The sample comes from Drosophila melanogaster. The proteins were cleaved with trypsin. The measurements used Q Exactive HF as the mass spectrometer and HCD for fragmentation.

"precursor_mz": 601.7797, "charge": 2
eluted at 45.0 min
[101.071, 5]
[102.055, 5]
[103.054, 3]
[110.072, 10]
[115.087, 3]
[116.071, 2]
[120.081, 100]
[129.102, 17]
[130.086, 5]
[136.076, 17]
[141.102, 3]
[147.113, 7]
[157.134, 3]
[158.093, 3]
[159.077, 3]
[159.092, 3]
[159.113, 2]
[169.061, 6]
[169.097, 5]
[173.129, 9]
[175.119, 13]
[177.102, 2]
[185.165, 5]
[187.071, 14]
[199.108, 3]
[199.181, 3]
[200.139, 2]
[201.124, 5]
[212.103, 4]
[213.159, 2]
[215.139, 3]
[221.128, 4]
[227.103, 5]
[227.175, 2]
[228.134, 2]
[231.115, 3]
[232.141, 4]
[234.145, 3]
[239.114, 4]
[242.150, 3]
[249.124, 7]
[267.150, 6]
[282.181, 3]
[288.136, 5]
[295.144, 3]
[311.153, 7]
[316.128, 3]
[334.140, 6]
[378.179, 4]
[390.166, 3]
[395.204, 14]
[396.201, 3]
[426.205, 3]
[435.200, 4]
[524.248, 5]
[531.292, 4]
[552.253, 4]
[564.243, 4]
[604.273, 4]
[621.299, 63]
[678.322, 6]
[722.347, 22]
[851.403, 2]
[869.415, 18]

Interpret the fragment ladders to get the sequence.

The 2+ precursor ion, m/z 601.7797, has neutral mass 1201.545 Da.

y series (read from the C-terminus; start 19.018, water plus a proton):
y1 175.119: +156.101 = R
y2 232.141: +57.022 = G
y3 395.204: +163.063 = Y
y4 524.248: +129.044 = E
y5 621.299: +97.051 = P
y6 722.347: +101.048 = T
y7 869.415: +147.068 = F
What is left from the last y ion to MH+: 333.14 = tentatively F + W, order unknown

b series (read from the N-terminus; start 1.007, a proton):
b(n) 187.071: +186.064 = tentatively W, or A + D, or E + G, order unknown
b(n) 334.140: +147.069 = F

These steps get as far as (186.064 Da)FFTPEYGR, leaving the gaps open.

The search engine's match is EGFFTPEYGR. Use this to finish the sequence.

The gap of 186.064 is EG, calculated 186.064.
The peptide's calculated mass is 1201.540 Da.

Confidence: firm, 99%
Peak identities: {"a1": 102.055, "F immonium": 120.081, "Y immonium": 136.076, "y1-NH3": 158.093, "a2": 159.077, "b2-H2O": 169.061, "y1": 175.119, "b2": 187.071, "internal TP": 199.108, "internal FT-CO": 221.128, "internal PE": 227.103, "internal FT-H2O": 231.115, "y2": 232.141, "internal FT": 249.124, "internal FF-CO": 267.150, "internal FF": 295.144, "y5^2+": 311.153, "b3-H2O": 316.128, "b3": 334.140, "y3-NH3": 378.179, "internal PEY": 390.166, "y3": 395.204, "y7-H2O^2+": 426.205, "y4": 524.248, "b5-H2O": 564.243, "y5-NH3": 604.273, "y5": 621.299, "y6": 722.347, "y7-H2O": 851.403, "y7": 869.415}